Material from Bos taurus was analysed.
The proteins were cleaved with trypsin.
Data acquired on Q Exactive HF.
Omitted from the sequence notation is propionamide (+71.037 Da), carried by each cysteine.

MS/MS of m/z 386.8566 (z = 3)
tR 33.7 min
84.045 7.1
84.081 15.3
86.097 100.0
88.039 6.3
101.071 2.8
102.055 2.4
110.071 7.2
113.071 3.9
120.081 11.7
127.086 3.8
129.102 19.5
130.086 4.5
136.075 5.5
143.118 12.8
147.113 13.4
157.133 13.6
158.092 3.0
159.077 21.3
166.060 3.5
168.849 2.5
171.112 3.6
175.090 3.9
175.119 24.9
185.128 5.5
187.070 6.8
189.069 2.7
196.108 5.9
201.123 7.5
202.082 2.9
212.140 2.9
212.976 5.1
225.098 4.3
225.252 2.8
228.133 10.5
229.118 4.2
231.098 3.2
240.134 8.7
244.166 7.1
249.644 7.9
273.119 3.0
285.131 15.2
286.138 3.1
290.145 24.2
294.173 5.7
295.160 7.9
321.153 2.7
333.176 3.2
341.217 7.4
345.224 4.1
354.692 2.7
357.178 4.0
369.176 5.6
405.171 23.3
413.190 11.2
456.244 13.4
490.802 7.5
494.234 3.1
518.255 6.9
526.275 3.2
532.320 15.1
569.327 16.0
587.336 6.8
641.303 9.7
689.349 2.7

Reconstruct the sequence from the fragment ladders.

Precursor (3+) at m/z 386.8566: neutral mass 1157.548 Da.

y series | from C-terminus | start H2O + H+ (19.018):
y1 175.119: +156.101 = R
y2 290.145: +115.026 = D
y3 405.171: +115.026 = D
y4 518.255: +113.084 = L/I
Between the last y ion and the whole peptide (MH+): 640.30 = a gap that this step does not resolve

Here is the b series, read from the N-terminus and starting from a proton (1.007):
b2 285.131: +284.124 = a mass that would fit F + H
b3 413.190: +128.059 = Q
b4 526.275: +113.085 = L/I
b5 641.303: +115.028 = D

What the steps support is (284.124 Da)QLDLDDR; they leave the rest open. Each L may be isoleucine.

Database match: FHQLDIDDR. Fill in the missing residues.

284.124 Da is FH, whose residues add up to 284.127.
Calculated mass 1157.547 Da; observed 1157.548 Da.

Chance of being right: 99%
Fragment assignments: immonium Q-NH3 at 84.045; immonium L/I at 86.097; immonium D at 88.039; immonium Q at 101.071; immonium H at 110.071; immonium F at 120.081; y1-NH3 at 158.092; y1 at 175.119; int. LD-CO at 201.123; int. LD at 229.118; y2-NH3 at 273.119; b2 at 285.131; y2 at 290.145; b5 2+ at 321.153; int. QLD at 357.178; y3 at 405.171; b3 at 413.190; int. HQLD at 494.234; y4 at 518.255; b4 at 526.275; b5 at 641.303